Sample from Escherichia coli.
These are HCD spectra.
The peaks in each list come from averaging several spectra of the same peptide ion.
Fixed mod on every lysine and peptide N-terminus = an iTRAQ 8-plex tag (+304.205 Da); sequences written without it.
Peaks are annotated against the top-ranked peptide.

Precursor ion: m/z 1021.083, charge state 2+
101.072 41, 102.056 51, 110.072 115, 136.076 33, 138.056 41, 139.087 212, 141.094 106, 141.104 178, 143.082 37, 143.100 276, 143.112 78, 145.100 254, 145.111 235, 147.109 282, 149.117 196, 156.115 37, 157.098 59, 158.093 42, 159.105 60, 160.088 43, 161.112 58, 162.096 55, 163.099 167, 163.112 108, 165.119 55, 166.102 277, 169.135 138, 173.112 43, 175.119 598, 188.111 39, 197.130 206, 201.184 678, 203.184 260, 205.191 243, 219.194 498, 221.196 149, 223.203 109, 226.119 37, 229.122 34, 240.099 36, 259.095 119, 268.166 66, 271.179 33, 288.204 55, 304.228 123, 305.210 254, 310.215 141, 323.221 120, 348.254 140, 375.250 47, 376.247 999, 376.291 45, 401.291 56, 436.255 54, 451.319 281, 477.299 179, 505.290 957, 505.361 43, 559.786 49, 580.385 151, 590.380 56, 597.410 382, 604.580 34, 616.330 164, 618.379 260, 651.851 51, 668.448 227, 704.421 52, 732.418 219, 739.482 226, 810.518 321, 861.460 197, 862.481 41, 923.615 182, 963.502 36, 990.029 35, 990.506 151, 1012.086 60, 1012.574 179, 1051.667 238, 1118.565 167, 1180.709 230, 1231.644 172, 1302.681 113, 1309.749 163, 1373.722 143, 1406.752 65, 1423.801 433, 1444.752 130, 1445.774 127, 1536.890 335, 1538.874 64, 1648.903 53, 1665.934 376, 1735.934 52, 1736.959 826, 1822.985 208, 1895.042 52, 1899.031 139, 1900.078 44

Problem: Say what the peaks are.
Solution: {"y1 +R": 175.119, "y2 +I": 288.204, "y3 +I": 401.291, "y5 +PV": 597.410, "y6 +A": 668.448, "y7 +A": 739.482, "y8 +A": 810.518, "y9 +L": 923.615, "y10 +Q": 1051.667, "y11 +E": 1180.709, "y12 +E": 1309.749, "y13 +N": 1423.801, "y14 +I": 1536.890, "y15 +E": 1665.934, "b1 +A": 376.247, "b2 +E": 505.290, "b3 +I": 618.379, "b4 +N": 732.418, "b5 +E": 861.460, "b6 +E": 990.506, "b7 +Q": 1118.565, "b8 +L": 1231.644, "b9 +A": 1302.681, "b10 +A": 1373.722, "b11 +A": 1444.752, "y1-NH3": 158.093, "y2-NH3": 271.179, "y5-NH3": 580.385, "y13-NH3": 1406.752, "y15-NH3": 1648.903, "b14-H2O": 1735.934, "b14-NH3": 1736.959, "a1": 348.254, "a2": 477.299, "a3": 590.380, "a4": 704.421, "precursor-H2O^2": 1012.086, "precursor-NH3^2": 1012.574, "internal-AA": 143.082, "internal-PV-CO": 169.135, "internal-PV": 197.130, "internal-EE": 259.095, "internal-APV": 268.166, "internal-PVI": 310.215, "Imm-Q": 101.072, "Imm-E": 102.056, "intact tag": 305.210, "b11 M+1": 1445.774}

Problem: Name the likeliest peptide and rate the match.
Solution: AEINEEQLAAAPVIIR
Certainty: 0.99

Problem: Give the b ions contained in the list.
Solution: b1, b2, b3, b4, b5, b6, b7, b8, b9, b10 and b11.

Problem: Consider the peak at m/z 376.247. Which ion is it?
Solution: The peak at m/z 376.247 is assigned to b1, which represents the first residue (A), charge 1+.

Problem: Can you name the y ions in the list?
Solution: y1, y2, y3, y5, y6, y7, y8, y9, y10, y11, y12, y13, y14 and y15.